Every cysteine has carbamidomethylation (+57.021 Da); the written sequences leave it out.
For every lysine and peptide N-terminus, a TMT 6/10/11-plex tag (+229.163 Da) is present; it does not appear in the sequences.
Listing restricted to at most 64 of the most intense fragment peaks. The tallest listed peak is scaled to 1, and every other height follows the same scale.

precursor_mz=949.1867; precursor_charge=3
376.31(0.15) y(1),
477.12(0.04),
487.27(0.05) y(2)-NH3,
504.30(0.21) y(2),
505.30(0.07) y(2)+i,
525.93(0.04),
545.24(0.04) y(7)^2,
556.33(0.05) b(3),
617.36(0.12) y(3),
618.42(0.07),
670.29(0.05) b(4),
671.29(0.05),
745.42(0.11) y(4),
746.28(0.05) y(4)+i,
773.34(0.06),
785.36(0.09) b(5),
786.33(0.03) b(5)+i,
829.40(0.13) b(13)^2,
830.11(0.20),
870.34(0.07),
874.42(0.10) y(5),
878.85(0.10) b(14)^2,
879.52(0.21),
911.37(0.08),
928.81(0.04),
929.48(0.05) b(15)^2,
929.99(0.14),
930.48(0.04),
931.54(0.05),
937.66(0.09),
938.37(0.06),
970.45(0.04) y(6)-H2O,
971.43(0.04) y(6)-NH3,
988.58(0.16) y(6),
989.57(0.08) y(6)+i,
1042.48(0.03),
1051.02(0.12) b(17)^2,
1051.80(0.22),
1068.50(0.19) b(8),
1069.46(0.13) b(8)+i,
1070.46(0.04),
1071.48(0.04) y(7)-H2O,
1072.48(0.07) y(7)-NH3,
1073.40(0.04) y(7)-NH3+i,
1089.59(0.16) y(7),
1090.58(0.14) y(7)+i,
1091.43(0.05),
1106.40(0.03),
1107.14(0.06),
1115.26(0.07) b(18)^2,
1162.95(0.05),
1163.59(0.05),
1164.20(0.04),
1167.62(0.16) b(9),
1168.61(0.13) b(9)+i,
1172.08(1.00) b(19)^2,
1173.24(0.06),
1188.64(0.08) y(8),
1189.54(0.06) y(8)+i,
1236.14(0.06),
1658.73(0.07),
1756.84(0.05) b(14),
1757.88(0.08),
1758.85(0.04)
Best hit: NIVNDPSVVFDDIVTNEQIQK
Confidence: 99%
PTMs: only the fixed ones
Chemical formula: C120[13C]8H207N29[15N]2O41
Bond coverage: 13 of 20
Protein match: Ribonucleoside-diphosphate reductase 1 subunit beta (nrdB, P69925)
Protein's organism: Escherichia coli
Neutral mass: 2844.538 Da

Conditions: The origin of the sample is Escherichia coli. Protease for the digest: trypsin. Fragmentation was carried out by CID, with Orbitrap Fusion as the instrument. Fragment masses are of low resolution, good to about 0.5 m/z.